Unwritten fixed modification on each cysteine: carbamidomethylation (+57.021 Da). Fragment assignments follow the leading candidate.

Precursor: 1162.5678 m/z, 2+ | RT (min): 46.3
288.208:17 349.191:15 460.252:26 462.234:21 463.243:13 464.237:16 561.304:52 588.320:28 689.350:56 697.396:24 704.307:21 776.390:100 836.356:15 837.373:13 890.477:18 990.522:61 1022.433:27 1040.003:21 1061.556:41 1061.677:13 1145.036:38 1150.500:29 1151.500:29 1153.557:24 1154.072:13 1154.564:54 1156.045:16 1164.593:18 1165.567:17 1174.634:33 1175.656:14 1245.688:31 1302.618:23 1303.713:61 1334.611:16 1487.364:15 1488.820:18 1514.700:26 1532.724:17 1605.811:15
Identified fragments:
| m/z | ion |
|---|---|
| 460.252 | y4 |
| 588.320 | y5 |
| 689.350 | y6 |
| 776.390 | y7 |
| 990.522 | y9 |
| 1061.556 | y10 |
| 1174.634 | y11 |
| 1245.688 | y12 |
| 462.234 | b4 |
| 561.304 | b5 |
| 836.356 | b7 |
| 1022.433 | b8 |
| 1150.500 | b10 |
| 1334.611 | b12 |
| 704.307 | b6-NH3 |
| 1153.557 | precursor-H2O++ |
| 1154.072 | precursor-NH3++ |
| 1151.500 | b10 isotope |
Possible sequences:
- FVTNVCDWGALATISTQEGVR	high
Mods: only the fixed ones | Calculated monoisotopic mass: 2323.1267 Da | Bonds covered: 12 of 20 | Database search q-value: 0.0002 | Measured neutral mass: 2323.121 Da | Order not shown by the fragments: F1-N4, C6-D7, T13-I14, E18-R21

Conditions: Species sampled: Ovis aries. The peptides result from digestion with trypsin. Source instrument: timsTOF Pro.